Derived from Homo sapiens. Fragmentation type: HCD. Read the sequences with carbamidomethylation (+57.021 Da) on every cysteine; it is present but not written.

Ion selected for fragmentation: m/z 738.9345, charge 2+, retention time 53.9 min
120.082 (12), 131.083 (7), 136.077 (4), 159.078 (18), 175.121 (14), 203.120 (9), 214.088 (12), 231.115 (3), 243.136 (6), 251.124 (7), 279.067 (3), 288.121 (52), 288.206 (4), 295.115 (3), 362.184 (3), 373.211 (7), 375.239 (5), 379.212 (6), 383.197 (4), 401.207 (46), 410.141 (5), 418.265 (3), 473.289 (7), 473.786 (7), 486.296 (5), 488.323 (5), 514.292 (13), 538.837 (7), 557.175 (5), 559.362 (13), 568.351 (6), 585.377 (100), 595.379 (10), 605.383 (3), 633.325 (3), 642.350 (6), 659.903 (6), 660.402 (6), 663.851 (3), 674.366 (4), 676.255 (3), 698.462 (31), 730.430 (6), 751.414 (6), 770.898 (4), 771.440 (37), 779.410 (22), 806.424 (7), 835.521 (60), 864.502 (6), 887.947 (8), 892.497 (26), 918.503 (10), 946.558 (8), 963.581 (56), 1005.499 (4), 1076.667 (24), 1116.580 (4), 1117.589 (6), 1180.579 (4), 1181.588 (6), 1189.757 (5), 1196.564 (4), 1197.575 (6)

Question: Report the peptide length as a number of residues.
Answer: Number of residues: 13.

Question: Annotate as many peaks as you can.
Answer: 175.121 is y1, 288.206 is y2, 375.239 is y3, 488.323 is y4, 585.377 is y5, 698.462 is y6, 835.521 is y7, 418.265 is y7^2, 963.581 is y8, 1076.667 is y9, 538.837 is y9^2, 1189.757 is y10, 595.379 is y10^2, 659.903 is y11^2, 159.078 is b2, 288.121 is b3, 401.207 is b4, 514.292 is b5, 642.350 is b6, 779.410 is b7, 892.497 is b8, 568.351 is y5-17, 946.558 is y8-17, 473.289 is y8-18^2, 473.786 is y8-17^2, 383.197 is b4-18, 131.083 is a2, 373.211 is a4, 486.296 is a5, 751.414 is a7, 864.502 is a8, 730.430 is precursor-17^2, 243.136 is int EL, 379.212 is int IQH, 660.402 is y11^2+i

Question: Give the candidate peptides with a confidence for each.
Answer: SAELIQHIPLSLR, 99%

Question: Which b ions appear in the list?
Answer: b2, b3, b4, b5, b6, b7 and b8.

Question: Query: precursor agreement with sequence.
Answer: Calc. m/z 738.9303, error +5.7 ppm.